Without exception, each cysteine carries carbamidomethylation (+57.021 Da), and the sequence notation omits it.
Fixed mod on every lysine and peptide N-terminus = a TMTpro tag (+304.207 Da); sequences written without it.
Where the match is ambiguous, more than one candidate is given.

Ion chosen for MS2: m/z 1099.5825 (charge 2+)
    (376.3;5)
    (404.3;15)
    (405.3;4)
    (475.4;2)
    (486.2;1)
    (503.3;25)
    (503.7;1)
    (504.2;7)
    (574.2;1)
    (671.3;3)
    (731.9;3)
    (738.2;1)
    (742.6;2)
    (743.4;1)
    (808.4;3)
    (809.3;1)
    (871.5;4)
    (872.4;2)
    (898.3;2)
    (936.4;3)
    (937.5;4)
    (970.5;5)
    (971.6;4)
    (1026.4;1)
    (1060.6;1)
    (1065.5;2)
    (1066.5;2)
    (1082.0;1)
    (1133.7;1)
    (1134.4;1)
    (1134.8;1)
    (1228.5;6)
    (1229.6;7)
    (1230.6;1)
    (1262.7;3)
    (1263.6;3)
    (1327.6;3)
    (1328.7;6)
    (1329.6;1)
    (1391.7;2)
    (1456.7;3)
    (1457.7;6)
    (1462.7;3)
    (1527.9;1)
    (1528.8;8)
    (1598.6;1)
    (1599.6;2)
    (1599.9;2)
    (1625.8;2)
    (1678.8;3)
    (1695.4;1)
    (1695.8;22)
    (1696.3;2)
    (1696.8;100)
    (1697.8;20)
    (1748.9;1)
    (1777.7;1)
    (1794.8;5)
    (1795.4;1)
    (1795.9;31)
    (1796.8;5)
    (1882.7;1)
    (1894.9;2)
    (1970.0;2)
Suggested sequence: VVPAAEVYEQAYAWAAR
Posterior probability: 0.99
Next best: none close
Modifications: only the fixed ones; Formula: C96[13C]7H153N23[15N]2O28; Theoretical neutral mass: 2197.1492 Da; Explained intensity: 33%; Bonds covered: 10 of 16; Precursor neutral mass: 2197.150 Da
Peak labels:
574.2  y5
808.4  y7
936.4  y8
1065.5  y9
1228.5  y10
1327.6  y11
1456.7  y12
1695.8  y15
1794.8  y16
404.3  b1
671.3  b4
742.6  b5
871.5  b6
970.5  b7
1262.7  b9
376.3  a1
503.3  b2 or y4
405.3  b1 iso1
743.4  b5 iso1
809.3  y7 iso1
872.4  b6 iso1
1066.5  y9 iso1

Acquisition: Biological source: Streptomyces formicae. Sample details: material: whole-cell biomass; medium: SFM agar; time: 5 days growth. enzyme=trypsin. Fragmentation was carried out by CID, with Orbitrap Eclipse as the instrument. Low-resolution MS/MS; allow 0.5 m/z on fragment masses.